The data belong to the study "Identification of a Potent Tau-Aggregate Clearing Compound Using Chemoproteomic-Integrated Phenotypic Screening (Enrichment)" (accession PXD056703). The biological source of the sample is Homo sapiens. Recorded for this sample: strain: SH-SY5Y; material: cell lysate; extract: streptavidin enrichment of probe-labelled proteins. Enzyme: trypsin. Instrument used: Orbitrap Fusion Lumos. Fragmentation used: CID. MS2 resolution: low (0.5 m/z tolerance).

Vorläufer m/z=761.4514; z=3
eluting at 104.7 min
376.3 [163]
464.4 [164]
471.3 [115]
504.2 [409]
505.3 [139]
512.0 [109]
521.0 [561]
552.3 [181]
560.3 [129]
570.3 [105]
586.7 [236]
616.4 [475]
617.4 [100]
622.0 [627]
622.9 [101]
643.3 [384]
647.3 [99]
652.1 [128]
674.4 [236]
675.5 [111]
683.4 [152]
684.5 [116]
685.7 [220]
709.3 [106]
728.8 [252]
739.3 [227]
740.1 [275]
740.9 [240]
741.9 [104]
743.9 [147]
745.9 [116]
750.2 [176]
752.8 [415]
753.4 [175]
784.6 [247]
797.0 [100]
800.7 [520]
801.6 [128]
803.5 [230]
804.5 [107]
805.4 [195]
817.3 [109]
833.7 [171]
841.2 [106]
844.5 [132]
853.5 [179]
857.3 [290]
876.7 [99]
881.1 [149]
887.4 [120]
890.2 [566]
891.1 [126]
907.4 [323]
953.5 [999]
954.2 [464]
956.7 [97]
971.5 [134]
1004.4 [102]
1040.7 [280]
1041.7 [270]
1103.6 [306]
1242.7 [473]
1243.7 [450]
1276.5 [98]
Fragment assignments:
mz,ion
376.3,y1 +K(tmt)
504.2,y2 +Q
617.4,y3 +I
674.4,y4 +G
803.5,y5 +E
1242.7,y9
622.0,y9^2
800.7,y10^2 +K(tmt)
857.3,y11^2 +L
570.3,b5
683.4,b6 +L
1040.7,b7 +K(tmt)
521.0,b7^2
833.7,b13^2
890.2,b14^2 +I
954.2,b15^2 +Q
552.3,b5-18
560.3,b8-18^2
881.1,b14-18^2
505.3,y2 13C
675.5,y4 13C
804.5,y5 13C
1243.7,y9 13C
Putative peptide: EVIDLLK(tmt)PDQVEGIQK(tmt) (confident)
Modifications: a TMT 6/10/11-plex tag on K7 and a TMT 6/10/11-plex tag on K16
Chemical formula: C97[13C]8H178N22[15N]2O31
Matched intensity: 44%
Backbone bonds with an ion: 8 of 15
Protein: Kinectin (KTN1, Q86UP2)
Position in protein: 250-265
Protein's organism: Homo sapiens